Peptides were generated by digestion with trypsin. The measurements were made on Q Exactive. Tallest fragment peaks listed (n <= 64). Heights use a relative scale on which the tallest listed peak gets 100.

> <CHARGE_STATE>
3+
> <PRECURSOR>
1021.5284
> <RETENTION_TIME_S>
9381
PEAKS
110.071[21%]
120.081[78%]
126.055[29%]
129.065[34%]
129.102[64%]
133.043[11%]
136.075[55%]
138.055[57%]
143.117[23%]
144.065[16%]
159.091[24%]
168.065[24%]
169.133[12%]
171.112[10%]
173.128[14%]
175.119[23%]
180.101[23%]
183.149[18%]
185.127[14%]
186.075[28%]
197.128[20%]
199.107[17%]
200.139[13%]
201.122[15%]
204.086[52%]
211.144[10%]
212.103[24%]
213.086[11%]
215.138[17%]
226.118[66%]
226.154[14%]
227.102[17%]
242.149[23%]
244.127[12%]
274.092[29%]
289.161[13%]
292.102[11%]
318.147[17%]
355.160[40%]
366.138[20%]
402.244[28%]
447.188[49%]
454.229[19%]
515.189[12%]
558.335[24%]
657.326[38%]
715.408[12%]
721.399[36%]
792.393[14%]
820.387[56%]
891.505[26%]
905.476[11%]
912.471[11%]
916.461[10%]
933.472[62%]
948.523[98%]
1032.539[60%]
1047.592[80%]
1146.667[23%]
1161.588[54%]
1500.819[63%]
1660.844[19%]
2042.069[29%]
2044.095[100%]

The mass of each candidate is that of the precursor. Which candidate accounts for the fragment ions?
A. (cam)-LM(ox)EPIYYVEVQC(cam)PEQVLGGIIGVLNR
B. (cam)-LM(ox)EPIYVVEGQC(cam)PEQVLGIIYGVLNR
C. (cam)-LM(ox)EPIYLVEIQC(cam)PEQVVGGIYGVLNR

C, (cam)-LM(ox)EPIYLVEIQC(cam)PEQVVGGIYGVLNR.

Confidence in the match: fairly high
Interpreted peaks: y1+ at 175.12; y2+ at 289.16; y3+ at 402.24; y5+ at 558.34; y6+ at 721.40; y8+ at 891.51; y9+ at 948.52; y10+ at 1047.59; y11+ at 1146.67; y14+ at 1500.82; y15+ at 1660.84; b1+ at 171.11; b2+ at 318.15; b3+ at 447.19; b5+ at 657.33; b6+ at 820.39; b7+ at 933.47; b8+ at 1032.54; b9+ at 1161.59; a1+ at 143.12; a6+ at 792.39; a7+ at 905.48; internal PI-CO at 183.15; internal EP-CO at 199.11; internal PI at 211.14; internal EP at 227.10; internal IQ at 242.15; internal PEQ at 355.16; internal PEQV at 454.23; internal QC(cam)PE at 515.19; immonium C(cam) at 133.04; immonium Y at 136.08